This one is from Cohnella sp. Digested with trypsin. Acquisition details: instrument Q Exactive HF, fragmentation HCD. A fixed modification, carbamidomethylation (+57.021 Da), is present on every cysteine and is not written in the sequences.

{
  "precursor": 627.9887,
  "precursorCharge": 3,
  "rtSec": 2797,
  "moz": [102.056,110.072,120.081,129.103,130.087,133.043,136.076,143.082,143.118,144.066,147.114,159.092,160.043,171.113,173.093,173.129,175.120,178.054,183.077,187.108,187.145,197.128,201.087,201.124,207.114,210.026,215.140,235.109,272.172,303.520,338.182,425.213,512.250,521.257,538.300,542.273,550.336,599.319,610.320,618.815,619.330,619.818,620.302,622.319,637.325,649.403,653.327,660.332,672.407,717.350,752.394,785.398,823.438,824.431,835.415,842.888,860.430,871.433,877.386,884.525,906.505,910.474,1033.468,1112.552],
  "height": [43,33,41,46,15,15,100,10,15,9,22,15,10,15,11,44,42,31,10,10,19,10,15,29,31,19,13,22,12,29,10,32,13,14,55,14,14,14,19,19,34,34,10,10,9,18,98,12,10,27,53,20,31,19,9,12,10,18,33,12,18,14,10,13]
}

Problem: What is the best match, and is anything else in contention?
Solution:
#1 HSIVIVAEGVCGGDEIAR, probability 0.99

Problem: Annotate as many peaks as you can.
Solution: 102.056 -> imm(E), 175.120 -> y1, 877.386 -> y8, 110.072 -> imm(H), 717.350 -> y7, 649.403 -> b6, 906.505 -> b9, 133.043 -> imm(C(cam)), 550.336 -> b5, 660.332 -> y6, 622.319 -> p-NH3+++, 338.182 -> b3, 1033.468 -> y10

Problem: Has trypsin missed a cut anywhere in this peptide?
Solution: None present.